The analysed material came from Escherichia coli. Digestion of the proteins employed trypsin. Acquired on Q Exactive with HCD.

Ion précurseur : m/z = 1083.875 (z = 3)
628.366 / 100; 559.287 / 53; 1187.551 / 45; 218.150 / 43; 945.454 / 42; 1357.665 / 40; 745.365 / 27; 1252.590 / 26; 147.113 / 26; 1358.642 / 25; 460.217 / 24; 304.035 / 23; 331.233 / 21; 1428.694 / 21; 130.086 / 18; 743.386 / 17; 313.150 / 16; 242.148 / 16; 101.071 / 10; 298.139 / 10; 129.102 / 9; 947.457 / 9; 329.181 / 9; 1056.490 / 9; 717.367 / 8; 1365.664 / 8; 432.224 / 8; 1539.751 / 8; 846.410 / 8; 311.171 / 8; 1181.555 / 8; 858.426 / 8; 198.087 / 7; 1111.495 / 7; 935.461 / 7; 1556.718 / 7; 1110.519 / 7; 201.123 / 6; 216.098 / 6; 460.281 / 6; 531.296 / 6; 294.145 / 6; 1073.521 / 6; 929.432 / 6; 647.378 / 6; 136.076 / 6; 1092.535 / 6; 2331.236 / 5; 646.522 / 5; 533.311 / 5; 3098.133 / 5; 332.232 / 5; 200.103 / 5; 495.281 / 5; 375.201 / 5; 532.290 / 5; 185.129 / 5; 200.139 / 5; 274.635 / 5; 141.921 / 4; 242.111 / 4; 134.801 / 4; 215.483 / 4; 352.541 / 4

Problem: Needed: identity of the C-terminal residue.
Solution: Lysine, K.

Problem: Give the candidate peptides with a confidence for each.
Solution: {"PSGAFVWTTYAALQSLQAGLNQSDDPAEIAK": "firm"}

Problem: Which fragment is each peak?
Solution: 101.071: Q immonium; 129.102: y_1-H2O; 130.086: y_1-NH3; 136.076: Y immonium; 147.113: y_1; 185.129: int. AL; 198.087: int. QS-H2O; 200.103: int. QA; 200.139: y_2-H2O; 201.123: y_2-NH3; 216.098: int. QS; 218.150: y_2; 242.111: b_3; 242.148: int. LQ; 298.139: int. PAE; 311.171: int. LQS-H2O; 313.150: b_4; 329.181: int. LQS; 331.233: y_3; 375.201: int. GAFV; 432.224: a_5; 460.217: b_5; 460.281: y_4; 559.287: b_6; 628.366: y_6; 717.367: a_7; 743.386: y_7; 745.365: b_7; 846.410: b_8; 858.426: y_8; 945.454: y_9; 947.457: b_9; 1056.490: y_10-NH3; 1073.521: y_10; 1092.535: b_10-H2O; 1110.519: b_10; 1181.555: b_11; 1187.551: y_11; 1252.590: b_12; 1357.665: y_13; 1365.664: b_13; 1428.694: y_14; 1539.751: y_15-NH3

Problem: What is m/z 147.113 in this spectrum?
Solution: m/z 147.113 is labelled y_1, which refers to the last residue (K), charge 1+.

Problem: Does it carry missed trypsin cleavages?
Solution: None were missed.

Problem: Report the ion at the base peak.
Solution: The ion observed at m/z 628.366 is y_6. It represents the last 6 residues (PAEIAK), charge 1+.

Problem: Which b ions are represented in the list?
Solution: b3, b4, b5, b6, b7, b8, b9, b10, b11, b12 and b13.